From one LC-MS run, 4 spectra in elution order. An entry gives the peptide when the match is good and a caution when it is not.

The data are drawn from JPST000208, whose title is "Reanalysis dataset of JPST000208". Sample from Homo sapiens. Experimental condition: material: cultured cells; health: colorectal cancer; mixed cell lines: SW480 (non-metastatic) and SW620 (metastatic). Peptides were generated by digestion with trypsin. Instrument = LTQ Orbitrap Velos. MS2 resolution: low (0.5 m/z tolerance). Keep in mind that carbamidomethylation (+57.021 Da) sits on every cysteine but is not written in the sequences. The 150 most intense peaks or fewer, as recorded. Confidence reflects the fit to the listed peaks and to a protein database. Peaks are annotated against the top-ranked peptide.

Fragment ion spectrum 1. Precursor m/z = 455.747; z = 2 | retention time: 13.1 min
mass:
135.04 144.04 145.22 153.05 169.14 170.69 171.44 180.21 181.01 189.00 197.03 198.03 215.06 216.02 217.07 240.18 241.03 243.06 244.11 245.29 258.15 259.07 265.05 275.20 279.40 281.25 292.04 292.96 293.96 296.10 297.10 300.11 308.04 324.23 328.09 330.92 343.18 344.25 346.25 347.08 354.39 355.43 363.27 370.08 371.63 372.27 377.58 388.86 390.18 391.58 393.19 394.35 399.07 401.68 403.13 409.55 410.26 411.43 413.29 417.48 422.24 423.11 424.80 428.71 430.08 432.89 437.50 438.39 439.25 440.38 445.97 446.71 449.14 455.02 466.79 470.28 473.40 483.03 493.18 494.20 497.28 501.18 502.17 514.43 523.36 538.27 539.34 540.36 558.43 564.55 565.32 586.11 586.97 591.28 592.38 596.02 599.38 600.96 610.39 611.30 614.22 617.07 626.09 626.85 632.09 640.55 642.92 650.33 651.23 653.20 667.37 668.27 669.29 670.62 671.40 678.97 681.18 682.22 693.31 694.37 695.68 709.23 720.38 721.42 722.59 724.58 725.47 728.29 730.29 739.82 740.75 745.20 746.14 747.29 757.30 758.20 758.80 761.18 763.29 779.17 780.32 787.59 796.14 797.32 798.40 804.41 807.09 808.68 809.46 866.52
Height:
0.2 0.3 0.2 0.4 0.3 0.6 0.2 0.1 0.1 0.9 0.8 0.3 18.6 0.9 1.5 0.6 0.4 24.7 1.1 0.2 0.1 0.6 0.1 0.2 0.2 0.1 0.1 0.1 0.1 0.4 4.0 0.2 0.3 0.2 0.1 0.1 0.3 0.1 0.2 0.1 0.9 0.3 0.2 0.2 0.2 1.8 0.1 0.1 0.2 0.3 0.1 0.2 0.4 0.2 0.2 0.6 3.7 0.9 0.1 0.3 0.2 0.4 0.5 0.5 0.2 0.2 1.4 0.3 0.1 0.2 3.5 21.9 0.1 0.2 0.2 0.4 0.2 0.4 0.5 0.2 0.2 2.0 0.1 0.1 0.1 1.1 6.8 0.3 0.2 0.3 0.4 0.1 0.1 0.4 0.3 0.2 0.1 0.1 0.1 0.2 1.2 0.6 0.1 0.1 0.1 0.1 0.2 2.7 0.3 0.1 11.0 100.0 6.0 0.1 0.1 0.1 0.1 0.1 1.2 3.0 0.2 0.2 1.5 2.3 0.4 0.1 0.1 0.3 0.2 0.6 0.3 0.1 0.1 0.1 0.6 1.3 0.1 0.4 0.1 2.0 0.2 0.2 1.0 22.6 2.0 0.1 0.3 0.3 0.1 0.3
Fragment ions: none
Sequence: unknown

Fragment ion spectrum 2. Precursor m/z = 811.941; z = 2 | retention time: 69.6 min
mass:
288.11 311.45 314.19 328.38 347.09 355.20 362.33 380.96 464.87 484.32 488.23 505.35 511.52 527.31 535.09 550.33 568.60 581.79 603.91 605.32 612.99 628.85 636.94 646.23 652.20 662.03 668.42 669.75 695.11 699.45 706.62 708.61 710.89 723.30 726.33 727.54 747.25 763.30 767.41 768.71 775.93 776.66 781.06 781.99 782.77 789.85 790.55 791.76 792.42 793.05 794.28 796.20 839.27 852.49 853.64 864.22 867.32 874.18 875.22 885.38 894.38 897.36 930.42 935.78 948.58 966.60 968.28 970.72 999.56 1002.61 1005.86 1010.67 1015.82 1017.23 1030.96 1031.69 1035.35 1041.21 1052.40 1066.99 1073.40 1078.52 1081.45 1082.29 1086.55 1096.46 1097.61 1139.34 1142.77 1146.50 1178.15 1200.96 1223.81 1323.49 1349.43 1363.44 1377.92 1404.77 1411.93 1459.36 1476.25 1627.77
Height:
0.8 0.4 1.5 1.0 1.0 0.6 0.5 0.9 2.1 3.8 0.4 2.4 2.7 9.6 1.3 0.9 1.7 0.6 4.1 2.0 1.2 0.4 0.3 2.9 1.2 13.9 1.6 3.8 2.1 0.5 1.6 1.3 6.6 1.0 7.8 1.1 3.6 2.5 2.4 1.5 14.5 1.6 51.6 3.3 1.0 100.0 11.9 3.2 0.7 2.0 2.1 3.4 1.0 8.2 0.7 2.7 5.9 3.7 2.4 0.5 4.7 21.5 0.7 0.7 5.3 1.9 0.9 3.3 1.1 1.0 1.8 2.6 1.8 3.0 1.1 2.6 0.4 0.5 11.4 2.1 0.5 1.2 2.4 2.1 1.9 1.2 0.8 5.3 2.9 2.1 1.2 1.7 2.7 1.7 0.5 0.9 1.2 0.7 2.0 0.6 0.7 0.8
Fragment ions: none
Sequence: not identified

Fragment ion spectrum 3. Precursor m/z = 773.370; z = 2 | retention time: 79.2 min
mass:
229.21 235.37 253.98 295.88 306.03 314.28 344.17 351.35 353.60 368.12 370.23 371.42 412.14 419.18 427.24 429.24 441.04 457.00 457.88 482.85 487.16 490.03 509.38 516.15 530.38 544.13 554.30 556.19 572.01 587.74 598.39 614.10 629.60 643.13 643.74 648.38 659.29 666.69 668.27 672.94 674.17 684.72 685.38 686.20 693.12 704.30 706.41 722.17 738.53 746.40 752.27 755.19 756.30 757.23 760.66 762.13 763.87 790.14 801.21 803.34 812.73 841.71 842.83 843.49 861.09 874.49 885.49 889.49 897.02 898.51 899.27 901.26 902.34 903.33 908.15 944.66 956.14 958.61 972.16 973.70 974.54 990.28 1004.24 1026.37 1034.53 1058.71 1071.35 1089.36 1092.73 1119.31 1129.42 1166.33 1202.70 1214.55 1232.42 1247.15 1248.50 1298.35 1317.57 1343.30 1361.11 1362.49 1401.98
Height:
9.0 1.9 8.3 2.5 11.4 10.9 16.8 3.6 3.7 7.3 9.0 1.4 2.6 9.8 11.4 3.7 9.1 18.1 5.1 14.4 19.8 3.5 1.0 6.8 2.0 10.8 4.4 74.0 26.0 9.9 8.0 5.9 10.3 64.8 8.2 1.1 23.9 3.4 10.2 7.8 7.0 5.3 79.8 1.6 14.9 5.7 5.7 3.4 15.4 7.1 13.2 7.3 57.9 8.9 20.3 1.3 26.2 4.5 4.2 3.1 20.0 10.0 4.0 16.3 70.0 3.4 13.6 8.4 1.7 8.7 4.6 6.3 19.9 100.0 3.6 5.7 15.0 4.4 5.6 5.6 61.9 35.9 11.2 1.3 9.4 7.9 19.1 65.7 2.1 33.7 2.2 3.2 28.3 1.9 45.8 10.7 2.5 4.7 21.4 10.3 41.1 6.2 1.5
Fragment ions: none
Sequence: unknown

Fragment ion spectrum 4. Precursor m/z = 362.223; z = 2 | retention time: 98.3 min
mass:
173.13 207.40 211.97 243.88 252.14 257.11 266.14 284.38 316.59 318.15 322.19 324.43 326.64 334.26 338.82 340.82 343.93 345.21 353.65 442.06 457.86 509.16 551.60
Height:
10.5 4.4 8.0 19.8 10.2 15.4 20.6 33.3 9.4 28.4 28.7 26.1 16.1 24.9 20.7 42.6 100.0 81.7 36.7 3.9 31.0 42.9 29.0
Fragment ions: none
Sequence: no reliable match